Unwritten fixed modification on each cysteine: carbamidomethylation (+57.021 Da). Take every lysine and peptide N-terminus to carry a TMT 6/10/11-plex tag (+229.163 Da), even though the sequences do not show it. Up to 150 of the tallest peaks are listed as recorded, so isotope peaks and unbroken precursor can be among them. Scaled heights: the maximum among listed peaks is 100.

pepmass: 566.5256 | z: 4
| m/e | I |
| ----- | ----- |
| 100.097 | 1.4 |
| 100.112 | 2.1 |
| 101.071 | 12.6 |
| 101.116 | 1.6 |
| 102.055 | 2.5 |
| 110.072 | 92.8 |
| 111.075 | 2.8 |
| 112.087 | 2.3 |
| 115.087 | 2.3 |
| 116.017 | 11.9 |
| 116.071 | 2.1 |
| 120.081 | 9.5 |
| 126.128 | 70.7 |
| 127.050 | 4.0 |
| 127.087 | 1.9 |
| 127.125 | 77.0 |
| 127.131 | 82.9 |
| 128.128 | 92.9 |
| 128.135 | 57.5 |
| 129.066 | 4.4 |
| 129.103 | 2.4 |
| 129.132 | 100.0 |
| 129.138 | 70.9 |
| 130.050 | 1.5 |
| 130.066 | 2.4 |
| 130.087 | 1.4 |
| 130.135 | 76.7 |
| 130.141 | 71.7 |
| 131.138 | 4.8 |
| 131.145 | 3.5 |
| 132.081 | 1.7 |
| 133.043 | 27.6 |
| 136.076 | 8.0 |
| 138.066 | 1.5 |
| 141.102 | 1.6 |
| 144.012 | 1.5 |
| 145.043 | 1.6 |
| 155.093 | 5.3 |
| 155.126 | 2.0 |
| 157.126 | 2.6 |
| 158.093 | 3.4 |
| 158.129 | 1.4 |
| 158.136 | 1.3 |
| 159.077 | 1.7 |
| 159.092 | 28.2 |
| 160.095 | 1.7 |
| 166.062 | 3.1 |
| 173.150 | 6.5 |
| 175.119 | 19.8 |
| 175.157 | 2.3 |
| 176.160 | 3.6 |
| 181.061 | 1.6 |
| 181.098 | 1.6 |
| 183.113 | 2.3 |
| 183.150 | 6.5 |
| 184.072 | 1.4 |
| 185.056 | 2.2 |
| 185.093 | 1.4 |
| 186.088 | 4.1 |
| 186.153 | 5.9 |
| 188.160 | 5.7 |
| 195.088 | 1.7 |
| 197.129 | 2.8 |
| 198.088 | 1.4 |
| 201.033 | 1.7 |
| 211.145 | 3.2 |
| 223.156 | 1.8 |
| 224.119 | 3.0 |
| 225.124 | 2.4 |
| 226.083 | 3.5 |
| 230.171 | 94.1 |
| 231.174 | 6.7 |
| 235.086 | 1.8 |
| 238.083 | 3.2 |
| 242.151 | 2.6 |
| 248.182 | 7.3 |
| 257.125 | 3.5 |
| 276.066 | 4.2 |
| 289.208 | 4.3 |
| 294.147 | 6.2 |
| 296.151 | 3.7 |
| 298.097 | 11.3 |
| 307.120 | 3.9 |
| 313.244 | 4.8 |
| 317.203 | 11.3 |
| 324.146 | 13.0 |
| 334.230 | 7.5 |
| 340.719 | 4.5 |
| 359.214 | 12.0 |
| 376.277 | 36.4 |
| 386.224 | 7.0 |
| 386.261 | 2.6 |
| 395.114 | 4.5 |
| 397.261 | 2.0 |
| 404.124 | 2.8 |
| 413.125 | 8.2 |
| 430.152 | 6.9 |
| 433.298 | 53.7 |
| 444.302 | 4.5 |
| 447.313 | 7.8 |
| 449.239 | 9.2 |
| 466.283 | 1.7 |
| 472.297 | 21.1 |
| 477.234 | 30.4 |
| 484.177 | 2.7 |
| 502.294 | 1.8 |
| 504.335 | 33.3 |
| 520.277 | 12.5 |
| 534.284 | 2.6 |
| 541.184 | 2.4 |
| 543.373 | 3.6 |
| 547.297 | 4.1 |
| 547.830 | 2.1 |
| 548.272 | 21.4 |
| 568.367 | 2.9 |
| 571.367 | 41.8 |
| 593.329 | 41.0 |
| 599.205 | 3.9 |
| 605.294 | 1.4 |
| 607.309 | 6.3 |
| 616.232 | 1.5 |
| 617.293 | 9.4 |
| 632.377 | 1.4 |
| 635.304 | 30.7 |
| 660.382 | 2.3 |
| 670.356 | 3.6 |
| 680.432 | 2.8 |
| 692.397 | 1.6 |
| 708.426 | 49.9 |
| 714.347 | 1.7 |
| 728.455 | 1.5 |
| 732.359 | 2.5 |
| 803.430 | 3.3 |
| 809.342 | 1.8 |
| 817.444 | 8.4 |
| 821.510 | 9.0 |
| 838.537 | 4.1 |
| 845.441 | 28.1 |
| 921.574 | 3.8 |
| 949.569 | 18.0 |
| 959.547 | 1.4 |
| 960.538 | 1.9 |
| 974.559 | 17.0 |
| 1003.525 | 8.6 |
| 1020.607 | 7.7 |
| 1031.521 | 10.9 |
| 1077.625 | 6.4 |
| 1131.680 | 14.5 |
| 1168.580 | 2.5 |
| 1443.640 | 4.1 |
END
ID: SCASPLWHCDQVCGK, 0.99
Mods: only the fixed ones | Theoretical neutral mass: 2262.0750 Da | Bonds covered: 13 of 14 | Protein match: NF-X1-type zinc finger protein NFXL1 (NFXL1, Q6ZNB6) | Organism: Homo sapiens | Order taken from the database: C9-D10
Ion assignments: 129.132 is tag reporter, 230.171 is intact tag, 128.128 is tag reporter, 110.072 is imm. H, 127.131 is tag reporter, 127.125 is tag reporter, 130.135 is tag reporter, 130.141 is tag reporter, 129.138 is tag reporter, 126.128 is tag reporter, 128.135 is tag reporter, 433.298 is y2, 593.329 is y3, 376.277 is y1, 635.304 is b4, 477.234 is b2, 159.092 is imm. W, 845.441 is b6, 133.043 is imm. C(cam), 548.272 is b3, 101.071 is imm. Q, 520.277 is a3, 317.203 is b1, 1031.521 is b7, 617.293 is b4-H2O, 449.239 is a2, 1003.525 is a7, 817.444 is a6, 413.125 is int(HCD), 231.174 is intact tag 13C, 607.309 is a4, 131.138 is tag reporter, 289.208 is a1, 1443.640 is b10, 599.205 is int(WHCD), 131.145 is tag reporter, 803.430 is y5-NH3, 404.124 is int(CDQ), 111.075 is imm. H 13C, 484.177 is int(WHC), 534.284 is int(PLWH), 732.359 is b5, 1168.580 is b8, 541.184 is int(HCDQ), 809.342 is int(PLWHCD), 714.347 is b5-H2O, 160.095 is imm. W 13C, 692.397 is y4

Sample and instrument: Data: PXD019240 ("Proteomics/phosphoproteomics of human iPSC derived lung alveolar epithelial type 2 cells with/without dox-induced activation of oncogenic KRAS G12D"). Source organism: Homo sapiens. The sample: strain: iPSC line with NKX2-1 GFP and SFTPC tdTomato reporters; material: iPSC-derived alveolar epithelial type 2 cells; genotype: doxycycline-inducible KRAS G12D in AAVS1; extract: whole proteome; tmt mix: doxycycline vs vehicle. The sample was digested using trypsin. These spectra were measured on Q Exactive HF-X. The software merged each recognised isotope cluster into one peak at charge 1.